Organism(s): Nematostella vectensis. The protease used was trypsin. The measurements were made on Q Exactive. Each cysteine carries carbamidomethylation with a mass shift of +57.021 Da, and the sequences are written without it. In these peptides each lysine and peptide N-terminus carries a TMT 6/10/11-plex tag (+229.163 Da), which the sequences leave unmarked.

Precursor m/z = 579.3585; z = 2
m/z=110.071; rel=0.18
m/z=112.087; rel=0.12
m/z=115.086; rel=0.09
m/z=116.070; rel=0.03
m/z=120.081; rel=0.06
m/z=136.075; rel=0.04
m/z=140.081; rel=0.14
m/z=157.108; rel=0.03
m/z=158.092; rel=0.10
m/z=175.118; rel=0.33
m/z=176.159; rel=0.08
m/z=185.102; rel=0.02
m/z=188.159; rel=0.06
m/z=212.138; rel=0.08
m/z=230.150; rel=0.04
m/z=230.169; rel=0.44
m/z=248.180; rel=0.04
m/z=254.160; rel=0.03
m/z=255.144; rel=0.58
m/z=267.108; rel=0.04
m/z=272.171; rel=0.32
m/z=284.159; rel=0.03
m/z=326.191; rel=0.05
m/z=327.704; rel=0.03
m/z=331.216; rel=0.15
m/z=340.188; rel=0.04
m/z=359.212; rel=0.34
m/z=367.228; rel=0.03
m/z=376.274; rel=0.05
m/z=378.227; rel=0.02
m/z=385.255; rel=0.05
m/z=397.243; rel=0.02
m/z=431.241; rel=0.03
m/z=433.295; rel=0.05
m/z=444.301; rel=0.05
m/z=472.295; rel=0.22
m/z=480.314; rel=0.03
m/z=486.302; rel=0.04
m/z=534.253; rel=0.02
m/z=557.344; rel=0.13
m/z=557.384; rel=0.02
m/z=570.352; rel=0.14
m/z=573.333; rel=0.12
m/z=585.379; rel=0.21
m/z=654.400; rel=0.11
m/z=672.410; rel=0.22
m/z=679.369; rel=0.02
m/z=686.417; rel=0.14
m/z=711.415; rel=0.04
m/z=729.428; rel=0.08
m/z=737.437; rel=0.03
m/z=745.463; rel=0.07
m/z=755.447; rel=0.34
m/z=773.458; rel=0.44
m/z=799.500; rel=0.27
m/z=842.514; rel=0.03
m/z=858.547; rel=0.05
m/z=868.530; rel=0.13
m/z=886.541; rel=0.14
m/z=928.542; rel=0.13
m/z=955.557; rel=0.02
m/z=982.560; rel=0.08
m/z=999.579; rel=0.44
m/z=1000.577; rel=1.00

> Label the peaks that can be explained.
ion	m/z
y1	175.12
y2	272.17
y3	385.26
y4	486.30
y5	573.33
y6	686.42
y7	799.50
b1	359.21
b2	472.30
b3	585.38
b4	672.41
b5	773.46
b6	886.54
y1-H2O	157.11
y1-NH3	158.09
y2-H2O	254.16
y2-NH3	255.14
b4-H2O	654.40
b5-H2O	755.45
b6-H2O	868.53
a1	331.22
a2	444.30
a3	557.38
a5	745.46
a6	858.55
prec-H2O^2+	570.35
R-NH3 immonium	112.09
intact tag	230.17

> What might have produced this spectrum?
ELLSTIPR [firm, 99%]